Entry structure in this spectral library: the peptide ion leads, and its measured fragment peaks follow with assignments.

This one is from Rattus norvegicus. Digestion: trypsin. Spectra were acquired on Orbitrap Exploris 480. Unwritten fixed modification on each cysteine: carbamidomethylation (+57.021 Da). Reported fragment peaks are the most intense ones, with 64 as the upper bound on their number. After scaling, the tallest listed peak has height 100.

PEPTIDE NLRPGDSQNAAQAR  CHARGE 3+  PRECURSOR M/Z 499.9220
129.102	30	?
133.043	3	?
136.076	12	?
143.118	7	?
147.113	11	?
155.081	3	internal PG
155.118	4	?
171.113	8	?
173.091	3	?
175.119	49	y1
196.145	10	?
197.128	18	?
200.102	4	internal AQ
200.139	24	a2
214.155	10	?
224.139	5	?
225.123	4	?
226.082	4	?
226.321	15	?
226.337	7	?
228.134	7	b2
235.143	4	?
242.149	4	?
246.156	11	y2
258.144	4	?
270.108	8	internal PGD
325.197	4	?
339.166	4	?
350.182	5	?
374.215	25	y3
384.235	22	b3
402.245	5	?
426.206	5	b8-NH3++
434.715	4	b8++
445.252	52	y4
483.246	4	?
491.218	5	?
491.757	35	?
516.289	47	y5
526.271	4	?
530.266	4	?
552.277	4	?
594.297	4	?
630.331	48	y6
641.299	5	?
645.331	10	?
653.336	28	b6
681.320	8	?
724.338	4	?
740.371	13	b7
740.377	5	?
756.361	20	?
759.374	34	?
770.342	6	?
823.339	6	?
827.398	4	?
840.433	6	a8
868.427	15	b8
872.456	6	?
906.440	4	?
997.449	100	?
1253.604	8	y12-NH3
1270.625	6	y12
1366.677	4	y13-NH3
Confidence: 99%

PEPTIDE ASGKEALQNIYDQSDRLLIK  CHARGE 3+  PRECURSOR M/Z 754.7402
120.081	63	?
129.102	100	y1-H2O
136.076	48	Imm-Y
147.113	52	y1
159.077	11	b2
159.092	9	?
173.129	8	?
175.108	13	?
175.119	17	?
178.053	8	?
183.149	8	?
185.092	14	?
185.165	11	?
186.124	27	?
201.124	8	?
203.103	12	?
209.140	8	?
210.025	9	?
213.160	8	?
226.328	52	?
228.098	9	?
237.135	7	?
259.108	8	?
260.197	18	y2
334.139	9	?
430.194	7	?
435.202	8	?
453.211	8	?
473.236	13	b5
544.272	10	b6
616.304	14	?
642.467	10	y5
643.352	28	?
657.358	13	b7
675.319	7	?
702.387	10	?
771.412	12	?
785.418	11	b8
828.422	8	?
844.524	8	y7
884.496	12	?
895.499	13	y15++
899.458	7	b9
899.461	17	?
915.453	87	?
972.586	24	y8
991.485	7	?
1012.546	9	b10
1028.540	13	?
1059.592	8	?
1078.512	10	?
1087.611	22	y9
1108.590	11	?
1179.632	11	?
1250.677	37	y10
1274.625	10	?
1435.751	7	?
1477.800	7	y12
1477.806	7	?
1507.865	12	?
1700.855	14	?
1718.946	13	y14
1919.021	16	y16
2058.083	8	?
Confidence: 99%